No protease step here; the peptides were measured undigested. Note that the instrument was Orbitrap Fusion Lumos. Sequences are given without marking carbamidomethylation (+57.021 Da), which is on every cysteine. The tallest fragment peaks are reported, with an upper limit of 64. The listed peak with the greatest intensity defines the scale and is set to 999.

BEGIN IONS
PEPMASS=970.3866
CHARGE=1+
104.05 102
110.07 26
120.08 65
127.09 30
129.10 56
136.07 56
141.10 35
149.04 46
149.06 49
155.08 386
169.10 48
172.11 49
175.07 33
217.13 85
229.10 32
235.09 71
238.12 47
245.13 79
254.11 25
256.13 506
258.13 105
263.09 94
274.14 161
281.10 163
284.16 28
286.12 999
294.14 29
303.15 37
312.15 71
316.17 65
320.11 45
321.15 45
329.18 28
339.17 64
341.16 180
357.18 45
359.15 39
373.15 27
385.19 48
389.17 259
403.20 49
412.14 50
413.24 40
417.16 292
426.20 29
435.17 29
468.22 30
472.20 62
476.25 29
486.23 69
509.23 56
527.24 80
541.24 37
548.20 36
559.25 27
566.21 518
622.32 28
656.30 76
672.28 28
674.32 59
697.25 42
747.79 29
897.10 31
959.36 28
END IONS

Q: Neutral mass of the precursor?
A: Mass (neutral) 969.379 Da, computed as (m/z − 1.00728) × 1.

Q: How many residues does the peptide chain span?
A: Its length is 9 residues.

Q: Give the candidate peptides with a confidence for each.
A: SSVMPGMMM
Certainty: 0.99
Other candidates: none close

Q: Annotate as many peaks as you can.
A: 281.10 [y2], 412.14 [y3], 566.21 [y5], 697.25 [y6], 175.07 [b2], 274.14 [b3], 559.25 [b6], 263.09 [y2-H2O], 541.24 [b6-H2O], 672.28 [b7-H2O], 104.05 [imm(M)]